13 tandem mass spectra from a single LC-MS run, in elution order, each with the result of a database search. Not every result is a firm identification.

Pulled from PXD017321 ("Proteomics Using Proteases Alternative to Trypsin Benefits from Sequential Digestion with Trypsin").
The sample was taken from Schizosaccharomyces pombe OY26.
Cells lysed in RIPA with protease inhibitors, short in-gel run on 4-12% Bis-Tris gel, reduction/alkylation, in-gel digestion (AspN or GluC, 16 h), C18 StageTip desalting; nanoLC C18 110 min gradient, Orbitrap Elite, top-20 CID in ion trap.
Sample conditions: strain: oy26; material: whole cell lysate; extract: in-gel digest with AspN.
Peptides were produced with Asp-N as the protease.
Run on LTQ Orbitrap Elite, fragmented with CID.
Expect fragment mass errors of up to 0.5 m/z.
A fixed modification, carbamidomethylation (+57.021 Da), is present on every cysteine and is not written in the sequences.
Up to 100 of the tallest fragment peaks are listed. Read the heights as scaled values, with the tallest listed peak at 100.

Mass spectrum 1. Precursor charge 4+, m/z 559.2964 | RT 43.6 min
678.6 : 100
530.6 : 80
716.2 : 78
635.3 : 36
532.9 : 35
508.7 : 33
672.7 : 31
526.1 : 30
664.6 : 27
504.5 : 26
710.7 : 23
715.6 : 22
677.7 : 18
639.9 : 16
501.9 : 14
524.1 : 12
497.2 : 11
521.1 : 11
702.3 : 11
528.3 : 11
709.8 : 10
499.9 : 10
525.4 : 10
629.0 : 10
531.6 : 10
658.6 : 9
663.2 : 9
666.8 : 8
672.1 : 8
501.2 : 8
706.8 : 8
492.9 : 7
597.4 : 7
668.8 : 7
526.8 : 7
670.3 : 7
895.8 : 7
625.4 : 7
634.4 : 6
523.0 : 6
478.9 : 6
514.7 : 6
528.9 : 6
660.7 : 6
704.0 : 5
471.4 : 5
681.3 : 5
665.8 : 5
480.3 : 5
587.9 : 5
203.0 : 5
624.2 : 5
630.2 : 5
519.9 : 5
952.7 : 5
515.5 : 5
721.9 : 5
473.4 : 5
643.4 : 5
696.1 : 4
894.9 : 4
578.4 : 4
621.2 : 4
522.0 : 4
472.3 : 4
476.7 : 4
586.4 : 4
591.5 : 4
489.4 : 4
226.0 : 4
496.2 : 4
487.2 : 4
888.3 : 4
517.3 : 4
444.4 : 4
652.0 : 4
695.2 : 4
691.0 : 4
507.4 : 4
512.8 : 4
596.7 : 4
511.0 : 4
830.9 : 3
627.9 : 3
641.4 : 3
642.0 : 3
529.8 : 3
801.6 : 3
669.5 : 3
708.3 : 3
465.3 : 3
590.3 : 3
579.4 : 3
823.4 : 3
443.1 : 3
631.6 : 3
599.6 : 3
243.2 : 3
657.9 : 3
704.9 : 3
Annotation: y9++ = 530.6, b4 = 501.2, b15+++ = 635.3, y16+++ or y11-H2O++ = 664.6
ID: DKKEKMEREMKNKNLELA (0.90)
Explained intensity: 15%
Bonds covered: 3 of 17
Organism: Schizosaccharomyces pombe
Neutral mass: 2233.156 Da

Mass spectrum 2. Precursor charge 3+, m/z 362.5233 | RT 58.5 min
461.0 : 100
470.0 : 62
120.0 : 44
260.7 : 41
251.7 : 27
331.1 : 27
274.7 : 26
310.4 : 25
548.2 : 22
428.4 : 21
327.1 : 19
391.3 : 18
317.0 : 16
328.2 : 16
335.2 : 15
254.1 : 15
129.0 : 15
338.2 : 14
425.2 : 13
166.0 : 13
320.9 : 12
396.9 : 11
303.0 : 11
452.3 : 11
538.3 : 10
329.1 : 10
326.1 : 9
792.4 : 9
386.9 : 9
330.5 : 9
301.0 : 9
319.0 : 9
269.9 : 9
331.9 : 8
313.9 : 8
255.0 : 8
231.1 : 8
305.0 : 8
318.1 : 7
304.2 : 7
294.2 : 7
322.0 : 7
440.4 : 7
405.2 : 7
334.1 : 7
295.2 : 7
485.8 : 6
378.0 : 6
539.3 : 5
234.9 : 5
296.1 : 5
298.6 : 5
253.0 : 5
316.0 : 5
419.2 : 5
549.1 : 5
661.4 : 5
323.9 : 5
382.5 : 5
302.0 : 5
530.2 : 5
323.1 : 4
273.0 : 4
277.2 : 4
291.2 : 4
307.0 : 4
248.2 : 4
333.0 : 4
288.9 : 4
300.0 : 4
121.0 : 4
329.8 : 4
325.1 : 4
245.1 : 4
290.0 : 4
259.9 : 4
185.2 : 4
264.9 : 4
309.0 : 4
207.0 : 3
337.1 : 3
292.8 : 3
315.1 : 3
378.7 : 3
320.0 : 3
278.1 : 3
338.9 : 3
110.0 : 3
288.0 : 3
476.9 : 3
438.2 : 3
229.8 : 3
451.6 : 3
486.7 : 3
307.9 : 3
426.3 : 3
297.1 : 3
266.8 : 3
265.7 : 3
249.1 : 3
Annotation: no assignments
ID: unassigned
Neutral mass: 1084.548 Da

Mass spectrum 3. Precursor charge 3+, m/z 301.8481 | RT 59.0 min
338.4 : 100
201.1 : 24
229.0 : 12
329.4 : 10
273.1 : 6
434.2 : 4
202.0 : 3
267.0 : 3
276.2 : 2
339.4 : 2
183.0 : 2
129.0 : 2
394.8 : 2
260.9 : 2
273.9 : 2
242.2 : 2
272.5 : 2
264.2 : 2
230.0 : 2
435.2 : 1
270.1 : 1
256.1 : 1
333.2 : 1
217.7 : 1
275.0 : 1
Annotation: y3 = 434.2, y5++ = 338.4, y6++ = 394.8, b2 = 229.0, y5-H2O++ = 329.4, a2 = 201.1, y3 M+1 = 435.2
ID: DLIKTWK (0.90)
Explained intensity: 80%
Bonds covered: 3 of 6
Organism: Schizosaccharomyces pombe
Neutral mass: 902.522 Da

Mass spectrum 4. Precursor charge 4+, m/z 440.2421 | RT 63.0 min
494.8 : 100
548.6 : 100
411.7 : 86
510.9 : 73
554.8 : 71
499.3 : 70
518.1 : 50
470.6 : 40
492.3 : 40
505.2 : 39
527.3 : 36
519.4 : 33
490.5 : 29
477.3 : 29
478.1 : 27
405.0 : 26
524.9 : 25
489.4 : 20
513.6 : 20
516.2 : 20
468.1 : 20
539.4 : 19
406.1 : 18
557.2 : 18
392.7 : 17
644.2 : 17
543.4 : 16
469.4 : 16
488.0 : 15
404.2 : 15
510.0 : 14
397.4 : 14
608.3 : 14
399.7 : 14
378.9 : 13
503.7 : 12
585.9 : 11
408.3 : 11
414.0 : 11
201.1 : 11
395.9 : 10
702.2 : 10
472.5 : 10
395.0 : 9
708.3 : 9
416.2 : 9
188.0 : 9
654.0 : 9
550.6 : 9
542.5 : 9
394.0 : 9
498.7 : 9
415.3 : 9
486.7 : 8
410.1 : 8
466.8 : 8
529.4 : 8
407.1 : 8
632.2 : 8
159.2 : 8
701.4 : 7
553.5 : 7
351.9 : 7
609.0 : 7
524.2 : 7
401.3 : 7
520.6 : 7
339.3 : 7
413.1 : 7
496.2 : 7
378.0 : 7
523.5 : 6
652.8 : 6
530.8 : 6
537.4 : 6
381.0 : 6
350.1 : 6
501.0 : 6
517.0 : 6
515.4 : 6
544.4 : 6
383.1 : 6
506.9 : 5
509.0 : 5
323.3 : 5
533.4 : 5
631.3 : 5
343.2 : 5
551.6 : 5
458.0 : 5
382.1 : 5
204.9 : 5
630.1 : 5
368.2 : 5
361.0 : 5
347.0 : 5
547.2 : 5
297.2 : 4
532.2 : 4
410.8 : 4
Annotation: no assignments
ID: unidentified
Neutral mass: 1756.939 Da

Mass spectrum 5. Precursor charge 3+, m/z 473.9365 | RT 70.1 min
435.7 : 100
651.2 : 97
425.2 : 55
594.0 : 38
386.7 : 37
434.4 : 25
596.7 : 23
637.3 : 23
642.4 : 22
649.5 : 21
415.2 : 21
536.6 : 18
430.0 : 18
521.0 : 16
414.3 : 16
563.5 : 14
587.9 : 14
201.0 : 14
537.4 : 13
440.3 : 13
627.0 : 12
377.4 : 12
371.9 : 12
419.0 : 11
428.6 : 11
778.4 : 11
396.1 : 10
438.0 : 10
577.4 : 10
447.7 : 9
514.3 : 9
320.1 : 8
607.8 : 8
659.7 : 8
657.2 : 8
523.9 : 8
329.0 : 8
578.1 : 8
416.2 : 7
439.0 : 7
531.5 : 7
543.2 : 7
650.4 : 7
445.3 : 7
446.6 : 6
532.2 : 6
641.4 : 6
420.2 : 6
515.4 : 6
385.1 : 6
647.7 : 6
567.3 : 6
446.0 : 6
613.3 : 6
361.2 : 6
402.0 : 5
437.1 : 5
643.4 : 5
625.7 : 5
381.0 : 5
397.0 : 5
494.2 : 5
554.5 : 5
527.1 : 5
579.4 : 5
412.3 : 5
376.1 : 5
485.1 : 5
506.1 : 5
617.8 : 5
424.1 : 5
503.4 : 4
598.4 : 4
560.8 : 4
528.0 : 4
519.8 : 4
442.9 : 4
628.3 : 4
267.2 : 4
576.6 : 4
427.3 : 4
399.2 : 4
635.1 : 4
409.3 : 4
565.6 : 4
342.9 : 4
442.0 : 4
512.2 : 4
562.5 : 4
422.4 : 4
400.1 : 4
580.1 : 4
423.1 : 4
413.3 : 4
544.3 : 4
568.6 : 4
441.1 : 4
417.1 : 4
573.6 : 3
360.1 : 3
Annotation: y2 = 267.2, y4 = 536.6, y5 = 649.5, y6 = 778.4, y9++ = 596.7, y10+++ = 435.7, b4 = 514.3, b5 = 642.4, b6++ = 386.7, b8++ = 521.0, b9++ = 577.4, b10++ = 651.2, b6-H2O++ = 377.4, b5 M+1 = 643.4, y5 M+1 = 650.4
ID: DIREKELRLFT (0.98)
Explained intensity: 37%
Bonds covered: 9 of 10
Organism: Schizosaccharomyces pombe
Neutral mass: 1418.788 Da

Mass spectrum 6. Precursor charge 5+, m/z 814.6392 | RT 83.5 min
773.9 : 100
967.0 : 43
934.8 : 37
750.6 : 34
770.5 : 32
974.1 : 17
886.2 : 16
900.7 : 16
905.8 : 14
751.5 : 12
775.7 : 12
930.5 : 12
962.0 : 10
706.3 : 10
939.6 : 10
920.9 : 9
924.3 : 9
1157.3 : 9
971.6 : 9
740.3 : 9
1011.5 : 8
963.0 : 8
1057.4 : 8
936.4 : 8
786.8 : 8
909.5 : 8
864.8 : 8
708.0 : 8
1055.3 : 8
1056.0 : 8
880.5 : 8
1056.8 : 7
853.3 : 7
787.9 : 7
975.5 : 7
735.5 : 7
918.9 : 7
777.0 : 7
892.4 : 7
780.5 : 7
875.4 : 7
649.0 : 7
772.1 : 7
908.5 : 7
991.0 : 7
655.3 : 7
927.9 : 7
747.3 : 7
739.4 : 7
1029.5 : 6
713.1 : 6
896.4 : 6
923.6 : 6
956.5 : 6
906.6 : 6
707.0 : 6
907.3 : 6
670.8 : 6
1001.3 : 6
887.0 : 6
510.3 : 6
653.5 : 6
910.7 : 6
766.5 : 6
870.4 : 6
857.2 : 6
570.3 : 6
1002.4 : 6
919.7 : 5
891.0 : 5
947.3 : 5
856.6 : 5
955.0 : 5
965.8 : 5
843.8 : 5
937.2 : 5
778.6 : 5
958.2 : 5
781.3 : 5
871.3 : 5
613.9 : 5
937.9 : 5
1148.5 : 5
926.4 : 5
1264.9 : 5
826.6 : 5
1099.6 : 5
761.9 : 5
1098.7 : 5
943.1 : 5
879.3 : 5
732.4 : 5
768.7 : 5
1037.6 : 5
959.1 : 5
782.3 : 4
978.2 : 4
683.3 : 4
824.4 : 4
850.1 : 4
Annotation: no assignments
ID: unknown
Neutral mass: 4068.160 Da

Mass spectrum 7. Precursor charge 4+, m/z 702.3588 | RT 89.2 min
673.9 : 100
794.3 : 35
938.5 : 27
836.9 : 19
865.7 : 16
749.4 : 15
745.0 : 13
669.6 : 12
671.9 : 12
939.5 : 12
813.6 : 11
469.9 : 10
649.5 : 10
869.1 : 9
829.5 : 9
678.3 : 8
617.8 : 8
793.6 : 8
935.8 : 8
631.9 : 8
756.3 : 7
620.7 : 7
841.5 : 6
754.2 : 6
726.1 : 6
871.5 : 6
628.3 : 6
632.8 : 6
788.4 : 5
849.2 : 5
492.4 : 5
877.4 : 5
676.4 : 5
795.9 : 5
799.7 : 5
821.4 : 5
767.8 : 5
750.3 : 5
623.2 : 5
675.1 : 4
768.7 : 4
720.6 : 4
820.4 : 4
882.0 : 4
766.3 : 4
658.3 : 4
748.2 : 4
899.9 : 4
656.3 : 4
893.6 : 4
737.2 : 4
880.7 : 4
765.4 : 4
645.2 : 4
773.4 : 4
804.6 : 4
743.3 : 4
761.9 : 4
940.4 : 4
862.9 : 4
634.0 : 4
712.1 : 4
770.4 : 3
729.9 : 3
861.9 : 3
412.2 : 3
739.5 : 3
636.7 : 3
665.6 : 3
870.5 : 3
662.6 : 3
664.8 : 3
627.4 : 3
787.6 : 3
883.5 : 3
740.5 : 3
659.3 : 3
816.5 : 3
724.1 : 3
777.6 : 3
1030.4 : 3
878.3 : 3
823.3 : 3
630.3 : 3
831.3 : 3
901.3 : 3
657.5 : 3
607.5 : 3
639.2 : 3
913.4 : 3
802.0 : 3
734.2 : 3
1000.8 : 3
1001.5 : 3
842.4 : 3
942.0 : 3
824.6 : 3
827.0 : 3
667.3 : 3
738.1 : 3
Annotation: y5 = 678.3, y6 = 841.5, y7 = 938.5, y7++ = 469.9, y18+++ = 745.0, y21+++ = 865.7, y6 M+1 = 842.4, y7 M+1 = 939.5
ID: DPSKFVDRTPENAPWKPYWFGIR (0.95)
Explained intensity: 14%
Bonds covered: 5 of 22
Organism: Schizosaccharomyces pombe
Neutral mass: 2805.406 Da

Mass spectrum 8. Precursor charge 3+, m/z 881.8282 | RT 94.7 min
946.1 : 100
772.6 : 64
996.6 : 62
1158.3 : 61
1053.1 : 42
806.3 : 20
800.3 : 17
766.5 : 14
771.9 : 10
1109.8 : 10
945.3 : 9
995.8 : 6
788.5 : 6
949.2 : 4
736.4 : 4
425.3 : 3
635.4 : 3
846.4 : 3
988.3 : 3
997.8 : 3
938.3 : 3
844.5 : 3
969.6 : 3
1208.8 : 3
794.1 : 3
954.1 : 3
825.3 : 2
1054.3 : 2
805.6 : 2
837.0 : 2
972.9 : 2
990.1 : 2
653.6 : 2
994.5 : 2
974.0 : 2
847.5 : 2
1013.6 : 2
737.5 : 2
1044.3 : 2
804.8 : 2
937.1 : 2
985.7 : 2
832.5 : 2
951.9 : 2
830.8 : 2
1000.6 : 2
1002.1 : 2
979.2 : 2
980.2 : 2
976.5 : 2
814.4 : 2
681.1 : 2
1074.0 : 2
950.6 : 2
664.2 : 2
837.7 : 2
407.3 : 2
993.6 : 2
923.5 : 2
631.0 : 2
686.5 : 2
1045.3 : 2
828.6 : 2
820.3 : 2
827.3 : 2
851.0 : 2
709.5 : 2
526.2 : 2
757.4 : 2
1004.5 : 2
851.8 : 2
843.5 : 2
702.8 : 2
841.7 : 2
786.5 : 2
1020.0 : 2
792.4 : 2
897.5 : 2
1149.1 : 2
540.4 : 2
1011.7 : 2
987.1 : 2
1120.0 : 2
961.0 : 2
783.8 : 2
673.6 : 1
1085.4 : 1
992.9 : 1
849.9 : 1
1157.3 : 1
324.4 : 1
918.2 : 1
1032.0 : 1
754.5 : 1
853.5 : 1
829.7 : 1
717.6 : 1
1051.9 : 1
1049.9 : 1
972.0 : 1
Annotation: y17++ = 945.3, y19++ = 1053.1, y21+++ = 772.6, y22+++ = 806.3, b19++ = 1000.6, b6-H2O = 635.4, b7-H2O = 736.4, y21-H2O+++ or y21-NH3+++ = 766.5
ID: DLTPLLTPAFTLRPGAATYNVRKQ (0.45)
Neutral mass: 2642.463 Da

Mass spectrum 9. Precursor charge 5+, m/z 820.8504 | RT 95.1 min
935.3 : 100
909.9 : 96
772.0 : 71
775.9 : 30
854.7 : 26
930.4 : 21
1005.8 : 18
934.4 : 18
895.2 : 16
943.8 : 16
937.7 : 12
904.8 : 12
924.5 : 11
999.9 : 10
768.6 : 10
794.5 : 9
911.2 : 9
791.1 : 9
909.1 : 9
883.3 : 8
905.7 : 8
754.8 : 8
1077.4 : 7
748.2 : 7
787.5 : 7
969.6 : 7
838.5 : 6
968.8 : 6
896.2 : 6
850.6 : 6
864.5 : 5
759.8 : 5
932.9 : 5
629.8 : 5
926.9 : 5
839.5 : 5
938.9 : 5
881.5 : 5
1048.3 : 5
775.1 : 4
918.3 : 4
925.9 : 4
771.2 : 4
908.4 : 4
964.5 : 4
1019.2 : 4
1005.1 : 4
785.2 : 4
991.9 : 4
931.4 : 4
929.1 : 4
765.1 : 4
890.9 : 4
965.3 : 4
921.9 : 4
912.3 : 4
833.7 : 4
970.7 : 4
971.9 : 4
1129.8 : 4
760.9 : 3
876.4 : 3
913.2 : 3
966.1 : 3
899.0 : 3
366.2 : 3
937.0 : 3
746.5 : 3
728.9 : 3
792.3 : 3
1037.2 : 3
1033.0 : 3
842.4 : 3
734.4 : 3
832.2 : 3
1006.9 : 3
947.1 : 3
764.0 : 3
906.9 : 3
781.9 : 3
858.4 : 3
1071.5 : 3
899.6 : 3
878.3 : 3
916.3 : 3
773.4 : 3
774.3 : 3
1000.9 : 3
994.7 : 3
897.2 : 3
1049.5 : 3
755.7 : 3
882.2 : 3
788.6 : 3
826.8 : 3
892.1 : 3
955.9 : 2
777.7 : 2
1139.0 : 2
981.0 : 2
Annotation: no assignments
ID: not identified
Neutral mass: 4099.216 Da

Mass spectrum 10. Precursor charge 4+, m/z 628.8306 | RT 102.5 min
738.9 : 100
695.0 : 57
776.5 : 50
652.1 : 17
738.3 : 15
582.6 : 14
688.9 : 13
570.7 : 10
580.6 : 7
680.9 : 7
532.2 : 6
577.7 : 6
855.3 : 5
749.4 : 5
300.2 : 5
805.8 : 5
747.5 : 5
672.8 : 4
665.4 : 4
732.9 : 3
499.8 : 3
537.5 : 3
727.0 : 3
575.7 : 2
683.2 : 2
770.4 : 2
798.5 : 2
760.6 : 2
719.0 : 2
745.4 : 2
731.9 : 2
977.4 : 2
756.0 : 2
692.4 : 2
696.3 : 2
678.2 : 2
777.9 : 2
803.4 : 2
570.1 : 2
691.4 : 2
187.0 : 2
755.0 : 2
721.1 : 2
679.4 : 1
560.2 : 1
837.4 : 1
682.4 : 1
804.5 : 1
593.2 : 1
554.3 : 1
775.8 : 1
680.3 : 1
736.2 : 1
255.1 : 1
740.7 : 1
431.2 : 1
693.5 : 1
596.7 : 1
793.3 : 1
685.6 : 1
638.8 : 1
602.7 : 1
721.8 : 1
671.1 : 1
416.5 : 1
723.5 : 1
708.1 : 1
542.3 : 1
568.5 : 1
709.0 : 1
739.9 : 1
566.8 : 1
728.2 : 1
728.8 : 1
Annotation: y5 = 665.4, y14++ = 805.8, y15++ = 855.3, y15+++ = 570.7, y17++ = 977.4, y17+++ = 652.1, y18+++ = 695.0, y19+++ = 738.9, y20+++ = 776.5, b3 = 300.2, y18-H2O+++ = 688.9
ID: DALMEMIVLHLPSPKTAQQYRA (0.90)
Explained intensity: 63%
Bonds covered: 7 of 21
Neutral mass: 2511.293 Da

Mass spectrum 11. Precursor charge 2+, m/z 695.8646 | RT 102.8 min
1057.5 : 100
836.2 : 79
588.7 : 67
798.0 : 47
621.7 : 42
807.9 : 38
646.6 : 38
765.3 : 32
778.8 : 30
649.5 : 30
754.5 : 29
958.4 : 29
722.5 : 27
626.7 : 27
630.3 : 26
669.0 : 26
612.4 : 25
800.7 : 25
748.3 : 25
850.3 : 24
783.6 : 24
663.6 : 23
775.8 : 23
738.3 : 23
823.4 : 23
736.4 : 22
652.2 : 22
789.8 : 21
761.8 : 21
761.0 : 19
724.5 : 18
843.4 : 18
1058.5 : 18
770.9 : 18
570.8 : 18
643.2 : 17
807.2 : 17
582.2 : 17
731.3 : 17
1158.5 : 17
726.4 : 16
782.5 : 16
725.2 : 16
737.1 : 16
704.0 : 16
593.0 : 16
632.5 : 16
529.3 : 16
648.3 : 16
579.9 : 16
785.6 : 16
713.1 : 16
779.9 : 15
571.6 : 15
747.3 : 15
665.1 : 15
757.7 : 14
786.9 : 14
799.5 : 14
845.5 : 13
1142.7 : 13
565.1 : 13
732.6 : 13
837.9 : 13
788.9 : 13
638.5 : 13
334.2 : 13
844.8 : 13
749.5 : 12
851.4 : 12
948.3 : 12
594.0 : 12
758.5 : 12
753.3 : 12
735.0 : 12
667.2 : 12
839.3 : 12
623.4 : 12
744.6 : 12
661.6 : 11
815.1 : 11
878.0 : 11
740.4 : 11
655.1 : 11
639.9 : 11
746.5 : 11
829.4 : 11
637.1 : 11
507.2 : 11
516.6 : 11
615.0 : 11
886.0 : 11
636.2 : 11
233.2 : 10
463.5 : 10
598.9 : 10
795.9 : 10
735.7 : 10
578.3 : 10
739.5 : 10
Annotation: y2 = 233.2, y3 = 334.2, y10++ = 588.7, b7 = 845.5, b8 = 958.4, b9 = 1057.5, b10 = 1158.5, b9 M+1 = 1058.5
ID: DVPDRDFLVTTL (0.95)
Explained intensity: 14%
Bonds covered: 5 of 11
Organism: Schizosaccharomyces pombe
Neutral mass: 1389.715 Da

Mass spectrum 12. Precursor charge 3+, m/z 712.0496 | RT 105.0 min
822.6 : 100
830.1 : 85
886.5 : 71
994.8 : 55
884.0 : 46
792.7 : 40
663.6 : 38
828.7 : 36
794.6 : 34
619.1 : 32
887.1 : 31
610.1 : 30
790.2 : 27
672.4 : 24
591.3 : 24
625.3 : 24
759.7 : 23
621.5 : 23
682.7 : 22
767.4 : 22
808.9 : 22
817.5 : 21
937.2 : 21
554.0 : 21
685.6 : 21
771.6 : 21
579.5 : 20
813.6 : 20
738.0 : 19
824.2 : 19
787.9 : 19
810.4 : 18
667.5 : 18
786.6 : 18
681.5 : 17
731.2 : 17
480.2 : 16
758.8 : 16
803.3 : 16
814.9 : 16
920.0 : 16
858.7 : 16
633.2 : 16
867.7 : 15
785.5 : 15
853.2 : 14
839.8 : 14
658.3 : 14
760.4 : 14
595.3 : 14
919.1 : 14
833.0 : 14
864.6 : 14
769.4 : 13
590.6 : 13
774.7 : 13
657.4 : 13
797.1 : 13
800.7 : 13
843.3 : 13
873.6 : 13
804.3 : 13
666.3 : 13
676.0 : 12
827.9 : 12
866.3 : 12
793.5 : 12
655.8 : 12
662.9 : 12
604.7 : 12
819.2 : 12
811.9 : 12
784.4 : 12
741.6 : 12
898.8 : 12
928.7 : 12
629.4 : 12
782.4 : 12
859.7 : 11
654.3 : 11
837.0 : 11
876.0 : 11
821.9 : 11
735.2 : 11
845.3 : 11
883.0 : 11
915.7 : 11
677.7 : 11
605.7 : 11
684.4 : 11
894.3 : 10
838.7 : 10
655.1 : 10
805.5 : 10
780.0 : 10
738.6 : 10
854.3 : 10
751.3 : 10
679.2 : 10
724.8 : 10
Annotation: b8 = 803.3, b15++ = 794.6, b16++ = 830.1, b17++ = 886.5, b18++ = 937.2, b19++ = 994.8, b19+++ = 663.6
ID: DLGTACGKLFRVGVLAITDAG (0.95)
Explained intensity: 17%
Bonds covered: 6 of 20
Organism: Schizosaccharomyces pombe
Neutral mass: 2133.127 Da

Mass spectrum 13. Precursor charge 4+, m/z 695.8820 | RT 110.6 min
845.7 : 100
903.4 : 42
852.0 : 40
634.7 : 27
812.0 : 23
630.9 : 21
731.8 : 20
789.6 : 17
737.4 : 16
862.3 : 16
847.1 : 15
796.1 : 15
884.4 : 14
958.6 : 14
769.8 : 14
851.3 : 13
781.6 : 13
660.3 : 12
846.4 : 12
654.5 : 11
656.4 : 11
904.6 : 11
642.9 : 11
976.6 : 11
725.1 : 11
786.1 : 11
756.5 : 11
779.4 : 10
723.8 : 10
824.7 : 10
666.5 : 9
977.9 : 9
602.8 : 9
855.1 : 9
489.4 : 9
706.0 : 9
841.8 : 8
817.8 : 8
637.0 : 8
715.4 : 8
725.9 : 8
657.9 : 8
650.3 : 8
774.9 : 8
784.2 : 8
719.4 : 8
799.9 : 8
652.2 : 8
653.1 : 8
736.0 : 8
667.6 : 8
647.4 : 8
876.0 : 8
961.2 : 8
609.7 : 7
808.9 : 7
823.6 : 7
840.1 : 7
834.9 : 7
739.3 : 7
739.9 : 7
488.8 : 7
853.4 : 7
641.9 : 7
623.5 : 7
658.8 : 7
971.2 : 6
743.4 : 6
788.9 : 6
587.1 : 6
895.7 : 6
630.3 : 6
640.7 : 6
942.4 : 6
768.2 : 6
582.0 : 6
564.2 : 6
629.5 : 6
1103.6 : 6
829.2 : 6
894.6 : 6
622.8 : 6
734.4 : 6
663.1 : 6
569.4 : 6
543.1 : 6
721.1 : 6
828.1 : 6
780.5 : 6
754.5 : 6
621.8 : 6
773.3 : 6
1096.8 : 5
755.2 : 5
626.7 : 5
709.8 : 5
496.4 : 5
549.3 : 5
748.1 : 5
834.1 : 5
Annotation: y8 = 976.6, b8 = 895.7, b14++ = 846.4, b15++ = 903.4, b6-H2O = 650.3, b7-NH3 = 779.4, b7-NH3 M+1 = 780.5
ID: DITQIPKVYGLCRFIPTEEKIFL (0.85)
Explained intensity: 9%
Bonds covered: 3 of 22
Organism: Schizosaccharomyces pombe
Neutral mass: 2779.499 Da